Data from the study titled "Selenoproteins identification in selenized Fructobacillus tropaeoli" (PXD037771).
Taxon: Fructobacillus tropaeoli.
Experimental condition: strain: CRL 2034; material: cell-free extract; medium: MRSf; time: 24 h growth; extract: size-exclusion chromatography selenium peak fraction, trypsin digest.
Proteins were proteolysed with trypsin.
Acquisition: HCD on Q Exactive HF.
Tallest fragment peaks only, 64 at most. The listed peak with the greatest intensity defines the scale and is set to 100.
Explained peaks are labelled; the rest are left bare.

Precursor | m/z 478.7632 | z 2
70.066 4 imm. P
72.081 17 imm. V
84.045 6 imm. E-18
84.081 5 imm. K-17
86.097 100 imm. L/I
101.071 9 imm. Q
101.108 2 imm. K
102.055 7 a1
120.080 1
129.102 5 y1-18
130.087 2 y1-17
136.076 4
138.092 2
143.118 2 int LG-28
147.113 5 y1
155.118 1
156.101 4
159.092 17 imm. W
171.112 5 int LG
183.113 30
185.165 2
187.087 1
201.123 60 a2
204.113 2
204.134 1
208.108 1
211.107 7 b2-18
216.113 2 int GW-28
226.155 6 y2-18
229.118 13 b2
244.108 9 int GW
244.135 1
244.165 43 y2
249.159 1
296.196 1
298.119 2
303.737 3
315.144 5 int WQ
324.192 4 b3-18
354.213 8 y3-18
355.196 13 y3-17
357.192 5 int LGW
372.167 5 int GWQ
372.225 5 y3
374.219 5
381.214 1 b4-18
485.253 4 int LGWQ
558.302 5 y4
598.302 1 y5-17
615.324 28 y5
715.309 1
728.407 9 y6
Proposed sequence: EVLGWQPK
Probability: 99%
Precursor error: -0.9 ppm
Cleavages seen: 6 of 7
Organism: Fructobacillus tropaeoli